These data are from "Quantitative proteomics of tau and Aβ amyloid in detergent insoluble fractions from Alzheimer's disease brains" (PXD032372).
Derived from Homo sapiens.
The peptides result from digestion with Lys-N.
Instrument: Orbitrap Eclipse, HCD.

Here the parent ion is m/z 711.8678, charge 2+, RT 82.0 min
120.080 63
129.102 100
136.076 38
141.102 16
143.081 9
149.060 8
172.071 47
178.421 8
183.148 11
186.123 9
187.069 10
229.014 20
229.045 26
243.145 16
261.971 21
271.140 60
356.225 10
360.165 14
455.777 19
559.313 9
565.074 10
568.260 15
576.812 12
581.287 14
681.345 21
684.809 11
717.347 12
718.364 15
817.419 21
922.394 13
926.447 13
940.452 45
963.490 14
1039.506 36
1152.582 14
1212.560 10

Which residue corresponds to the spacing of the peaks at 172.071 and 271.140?
A residue mass of 99.068, that of valine (V), matches the observed gap of 99.069.

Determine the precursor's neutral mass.
First m/z − 1.00728, then × 2: 1421.721 Da.

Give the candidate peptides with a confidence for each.
GNVLVC(cam)VLAHHFG - very strong, 99%

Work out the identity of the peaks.
120.080 imm(F) | 271.140 b3 | 172.071 b2 | 940.452 y8 | 1039.506 y9 | 681.345 y6 | 243.145 a3 | 568.260 y5 | 360.165 y3 | 1152.582 y10 | 576.812 y10++